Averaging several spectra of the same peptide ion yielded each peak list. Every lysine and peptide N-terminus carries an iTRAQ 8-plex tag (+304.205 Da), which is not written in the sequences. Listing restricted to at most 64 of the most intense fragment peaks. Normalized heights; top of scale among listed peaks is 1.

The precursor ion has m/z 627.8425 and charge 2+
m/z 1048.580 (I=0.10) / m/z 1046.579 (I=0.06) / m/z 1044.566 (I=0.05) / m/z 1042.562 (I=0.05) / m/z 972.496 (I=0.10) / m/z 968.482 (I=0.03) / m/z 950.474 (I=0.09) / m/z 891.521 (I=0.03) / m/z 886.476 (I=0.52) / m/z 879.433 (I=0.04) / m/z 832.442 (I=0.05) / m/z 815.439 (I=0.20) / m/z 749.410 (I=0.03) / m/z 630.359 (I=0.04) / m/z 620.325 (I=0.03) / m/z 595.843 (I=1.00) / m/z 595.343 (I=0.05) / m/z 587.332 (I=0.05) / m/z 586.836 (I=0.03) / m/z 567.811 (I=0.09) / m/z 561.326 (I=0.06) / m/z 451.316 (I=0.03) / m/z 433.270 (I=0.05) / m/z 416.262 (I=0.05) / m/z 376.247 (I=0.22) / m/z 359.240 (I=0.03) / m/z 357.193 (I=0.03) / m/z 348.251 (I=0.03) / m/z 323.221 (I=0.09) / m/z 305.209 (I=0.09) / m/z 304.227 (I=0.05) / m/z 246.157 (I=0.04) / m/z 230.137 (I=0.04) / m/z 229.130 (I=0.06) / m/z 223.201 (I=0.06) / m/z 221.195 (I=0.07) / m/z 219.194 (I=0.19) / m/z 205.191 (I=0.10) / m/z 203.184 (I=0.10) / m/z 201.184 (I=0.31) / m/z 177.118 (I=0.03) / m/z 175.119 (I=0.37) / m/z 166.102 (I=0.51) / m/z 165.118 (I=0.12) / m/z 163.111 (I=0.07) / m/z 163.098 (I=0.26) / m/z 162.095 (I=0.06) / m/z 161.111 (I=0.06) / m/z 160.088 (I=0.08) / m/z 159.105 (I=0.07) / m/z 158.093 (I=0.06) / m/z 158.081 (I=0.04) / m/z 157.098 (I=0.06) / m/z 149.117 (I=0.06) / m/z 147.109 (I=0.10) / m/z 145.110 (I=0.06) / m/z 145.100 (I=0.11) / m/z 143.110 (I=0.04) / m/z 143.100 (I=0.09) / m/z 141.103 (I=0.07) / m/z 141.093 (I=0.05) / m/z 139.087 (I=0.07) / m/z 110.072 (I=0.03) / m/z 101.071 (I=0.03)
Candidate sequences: {"AGQTSM[Oxidation]IAR": "90%"}
Molecular formula: C44[13C]7H91N16[15N]O17S; Calculated mass: 1253.6705 Da; Explained intensity: 35%; Order not shown by the fragments: T4-S5
Peak labels:
* 595.843 = p-CH4SO^2
* 175.119 = y1
* 376.247 = b1
* 815.439 = y8-CH4SO
* 305.209 = intact tag
* 158.093 = y1-NH3
* 561.326 = b3
* 229.130 = y2-NH3
* 832.442 = b6-CH4SO
* 433.270 = b2
* 630.359 = y6-CH4SO
* 246.157 = y2
* 879.433 = y8
* 359.240 = y3
* 749.410 = b5
* 348.251 = a1
* 101.071 = Q immonium

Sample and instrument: Sample organism: Escherichia coli. Precursor fragmentation: HCD.